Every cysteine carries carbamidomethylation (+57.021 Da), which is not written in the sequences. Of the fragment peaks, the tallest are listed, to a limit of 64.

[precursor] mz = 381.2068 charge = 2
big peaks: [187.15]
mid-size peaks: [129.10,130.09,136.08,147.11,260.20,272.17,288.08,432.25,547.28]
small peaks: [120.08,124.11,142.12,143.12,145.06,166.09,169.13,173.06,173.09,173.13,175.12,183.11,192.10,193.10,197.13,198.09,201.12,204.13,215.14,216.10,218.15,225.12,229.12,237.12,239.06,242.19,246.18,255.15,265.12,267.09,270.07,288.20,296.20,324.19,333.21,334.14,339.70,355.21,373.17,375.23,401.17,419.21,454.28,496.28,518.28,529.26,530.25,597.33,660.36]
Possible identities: {"TIDGDLK": "99%"}
Matched intensity: 69%
Bonds covered: 6 of 6
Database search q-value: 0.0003
Neutral mass: 760.399 Da
Stretches of unproven order: none
Interpreted peaks: y1-H2O = 129.10, y1-NH3 = 130.09, int. DG-CO = 145.06, y1 = 147.11, int. DG = 173.06, a2 = 187.15, b2-H2O = 197.13, int. ID-CO = 201.12, b2 = 215.14, int. ID = 229.12, y2-H2O = 242.19, y2 = 260.20, int. DGD = 288.08, y3 = 375.23, int. IDGD = 401.17, y4 = 432.25, y5-H2O = 529.26, y5-NH3 = 530.25, y5 = 547.28, y6 = 660.36

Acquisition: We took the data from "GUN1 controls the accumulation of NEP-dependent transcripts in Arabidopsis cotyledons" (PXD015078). Sample species: Arabidopsis thaliana. Sample details: strain: Col-0; genotype: wild type; material: seedlings (cotyledons); treatment: none (no lincomycin); time: 6 days after sowing; extract: soluble protein fraction. Enzyme: trypsin. The peptides were measured on Q Exactive.